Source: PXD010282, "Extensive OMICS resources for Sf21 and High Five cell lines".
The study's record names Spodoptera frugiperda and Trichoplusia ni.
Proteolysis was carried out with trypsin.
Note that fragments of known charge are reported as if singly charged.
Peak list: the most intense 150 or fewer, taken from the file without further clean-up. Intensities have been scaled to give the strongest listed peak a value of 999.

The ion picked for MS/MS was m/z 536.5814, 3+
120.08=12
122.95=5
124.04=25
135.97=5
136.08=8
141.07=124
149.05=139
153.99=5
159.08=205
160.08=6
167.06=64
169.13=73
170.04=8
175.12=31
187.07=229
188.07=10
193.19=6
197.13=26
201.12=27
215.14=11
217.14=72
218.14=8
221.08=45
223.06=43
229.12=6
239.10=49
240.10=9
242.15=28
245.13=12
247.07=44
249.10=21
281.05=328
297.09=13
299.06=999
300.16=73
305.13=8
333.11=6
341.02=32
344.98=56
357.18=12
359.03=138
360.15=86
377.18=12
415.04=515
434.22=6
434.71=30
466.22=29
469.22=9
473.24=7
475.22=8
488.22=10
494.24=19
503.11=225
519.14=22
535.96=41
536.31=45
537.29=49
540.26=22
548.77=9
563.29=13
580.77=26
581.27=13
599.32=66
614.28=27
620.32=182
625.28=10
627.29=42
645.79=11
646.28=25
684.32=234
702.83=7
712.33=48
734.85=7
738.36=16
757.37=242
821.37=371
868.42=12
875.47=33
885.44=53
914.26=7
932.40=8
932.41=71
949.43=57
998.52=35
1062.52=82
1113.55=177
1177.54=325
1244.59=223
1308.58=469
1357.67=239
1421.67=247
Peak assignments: 175.12 [y1+ +R], 469.22 [y3+ +FM[Oxidation]], 540.26 [y4+ +A], 627.29 [y5+ +S], 684.32 [y6+ +G], 821.37 [y7+ +H], 949.43 [y8+ +Q], 475.22 [y8++], 1062.52 [y9+ +L], 1177.54 [y10+ +D], 1308.58 [y11+ +M], 1421.67 [y12+ +L], 187.07 [b2+ +GE], 300.16 [b3+ +L], 305.13 [y2-NH3+], 563.29 [y5-CH4SO+], 620.32 [y6-CH4SO+], 757.37 [y7-CH4SO+], 885.44 [y8-CH4SO+], 932.41 [y8-NH3+], 466.22 [y8-H2O++], 998.52 [y9-CH4SO+], 1113.55 [y10-CH4SO+], 580.77 [y10-NH3++], 1244.59 [y11-CH4SO+], 645.79 [y11-H2O++], 646.28 [y11-NH3++], 1357.67 [y12-CH4SO+], 159.08 [a2+], 357.18 [internal DLQ], 473.24 [internal LMDL], 488.22 [internal MDLQ], 494.24 [internal DLQH], 120.08 [imm. F], 160.08 [a2+ M+1], 188.07 [b2+ M+1]
First choice: GELMDLQHGSAFM[Oxidation]R
Assignment confidence: 0.99
Alternative assignments: none found
Chemical formula: C67H106N20O22S2
Calculated monoisotopic mass: 1606.7232 Da
Explained intensity: 51%
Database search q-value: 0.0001
Protein match: L-lactate dehydrogenase (LOC113506948, A0A5H1ZR53)
Species: Trichoplusia ni
Precursor neutral mass: 1606.722 Da